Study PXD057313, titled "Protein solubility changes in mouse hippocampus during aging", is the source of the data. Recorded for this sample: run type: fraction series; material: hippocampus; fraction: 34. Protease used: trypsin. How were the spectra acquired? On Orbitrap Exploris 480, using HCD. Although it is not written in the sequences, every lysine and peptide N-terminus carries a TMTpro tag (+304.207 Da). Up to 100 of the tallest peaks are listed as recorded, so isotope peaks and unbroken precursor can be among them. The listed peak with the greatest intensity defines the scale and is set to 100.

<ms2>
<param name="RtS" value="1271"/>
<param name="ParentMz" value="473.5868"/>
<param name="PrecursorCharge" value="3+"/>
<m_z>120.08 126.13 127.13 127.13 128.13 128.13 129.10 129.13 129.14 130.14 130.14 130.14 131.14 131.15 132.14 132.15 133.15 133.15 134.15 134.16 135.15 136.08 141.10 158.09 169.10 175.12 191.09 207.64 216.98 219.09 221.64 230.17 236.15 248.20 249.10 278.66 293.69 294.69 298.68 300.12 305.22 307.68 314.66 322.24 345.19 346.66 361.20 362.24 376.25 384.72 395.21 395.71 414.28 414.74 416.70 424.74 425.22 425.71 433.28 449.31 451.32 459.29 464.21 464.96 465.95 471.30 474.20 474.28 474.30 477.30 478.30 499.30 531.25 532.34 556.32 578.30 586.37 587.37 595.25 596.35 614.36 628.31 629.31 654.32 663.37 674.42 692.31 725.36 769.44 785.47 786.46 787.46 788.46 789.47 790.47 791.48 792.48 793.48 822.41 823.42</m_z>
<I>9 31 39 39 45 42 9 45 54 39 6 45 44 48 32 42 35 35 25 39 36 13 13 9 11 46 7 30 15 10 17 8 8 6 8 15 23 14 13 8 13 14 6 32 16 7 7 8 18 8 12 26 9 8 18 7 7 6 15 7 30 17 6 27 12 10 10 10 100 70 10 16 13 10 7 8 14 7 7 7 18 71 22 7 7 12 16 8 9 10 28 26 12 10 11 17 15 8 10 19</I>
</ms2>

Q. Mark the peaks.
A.
tag reporter 126.13
tag reporter 127.13
tag reporter 127.13
tag reporter 128.13
tag reporter 128.13
tag reporter 129.13
tag reporter 129.14
tag reporter 130.14
tag reporter 130.14
tag reporter 130.14
tag reporter 131.14
tag reporter 131.15
tag reporter 132.14
tag reporter 132.15
tag reporter 133.15
tag reporter 133.15
tag reporter 134.15
tag reporter 134.16
tag reporter 135.15
y1-NH3 158.09
y1 175.12
b3-H2O++ 298.68
intact tag 305.22
b3++ 307.68
y6-CH4SO++ 314.66
y3-CH4SO 345.19
y6++ 346.66
b1 376.25
a2 449.31
b2-H2O 459.29
b2 477.30
b2 isotope 478.30
y5-CH4SO 531.25
a3 586.37
a3 isotope 587.37
y5 595.25
b3-H2O 596.35
b3 614.36
y6-CH4SO 628.31
y6-CH4SO isotope 629.31
y6 692.31

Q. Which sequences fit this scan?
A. ATHLPADSM(+15.99)R
Confidence: near certain, 99%